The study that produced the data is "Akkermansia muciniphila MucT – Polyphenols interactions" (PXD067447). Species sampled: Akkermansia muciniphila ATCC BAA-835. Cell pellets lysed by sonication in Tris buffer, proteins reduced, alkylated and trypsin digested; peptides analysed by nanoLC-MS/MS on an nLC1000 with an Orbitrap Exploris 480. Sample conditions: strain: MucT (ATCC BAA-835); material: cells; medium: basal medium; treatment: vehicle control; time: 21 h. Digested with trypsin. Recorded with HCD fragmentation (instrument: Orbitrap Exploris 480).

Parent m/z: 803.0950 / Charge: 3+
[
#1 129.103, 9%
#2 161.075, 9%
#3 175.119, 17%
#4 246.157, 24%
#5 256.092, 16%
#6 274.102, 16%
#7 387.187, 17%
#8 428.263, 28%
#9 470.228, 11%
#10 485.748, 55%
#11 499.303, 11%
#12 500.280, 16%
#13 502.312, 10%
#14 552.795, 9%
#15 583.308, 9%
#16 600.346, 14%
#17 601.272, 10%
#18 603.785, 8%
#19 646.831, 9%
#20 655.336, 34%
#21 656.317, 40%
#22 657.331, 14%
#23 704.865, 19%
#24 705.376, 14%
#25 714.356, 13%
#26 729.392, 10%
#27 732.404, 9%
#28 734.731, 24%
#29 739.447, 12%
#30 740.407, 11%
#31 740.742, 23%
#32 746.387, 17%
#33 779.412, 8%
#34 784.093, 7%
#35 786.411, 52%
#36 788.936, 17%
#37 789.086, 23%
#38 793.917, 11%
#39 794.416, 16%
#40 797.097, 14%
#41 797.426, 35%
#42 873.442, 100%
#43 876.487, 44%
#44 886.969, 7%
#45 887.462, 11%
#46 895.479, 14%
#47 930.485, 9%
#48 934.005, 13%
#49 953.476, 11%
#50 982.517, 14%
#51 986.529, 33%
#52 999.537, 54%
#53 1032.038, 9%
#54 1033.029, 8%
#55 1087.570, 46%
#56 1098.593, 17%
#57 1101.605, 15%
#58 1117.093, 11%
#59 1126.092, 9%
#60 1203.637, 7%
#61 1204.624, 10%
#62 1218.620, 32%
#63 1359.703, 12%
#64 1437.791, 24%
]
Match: GMPVRDTGRPIEVPVGQC[Propionamide]VLGR (prob. 0.40)
Neutral mass: 2406.263 Da
What each peak is:
- a2, 161.08
- y1, 175.12
- int(DTG-18), 256.09
- int(DTG), 274.10
- b9^2+, 485.75
- y9^2+, 500.28
- b12-17^2+, 646.83
- b12^2+, 655.34
- b6, 656.32
- b13^2+, 704.87
- y20^3+, 740.41
- y20^3+ isotope, 740.74
- y6, 746.39
- y21^3+, 784.09
- y14-17^2+, 788.94
- b15-18^2+, 793.92
- b15-17^2+, 794.42
- p-18^3+, 797.10
- p-17^3+, 797.43
- y16^2+, 876.49
- b17-17^2+, 886.97
- b17^2+, 895.48
- y17^2+, 934.01
- b9-17, 953.48
- y9-17, 982.52
- y9, 999.54
- b19^2+, 1032.04
- y10, 1098.59
- y20-17^2+, 1101.61
- b21^2+, 1117.09
- y13, 1437.79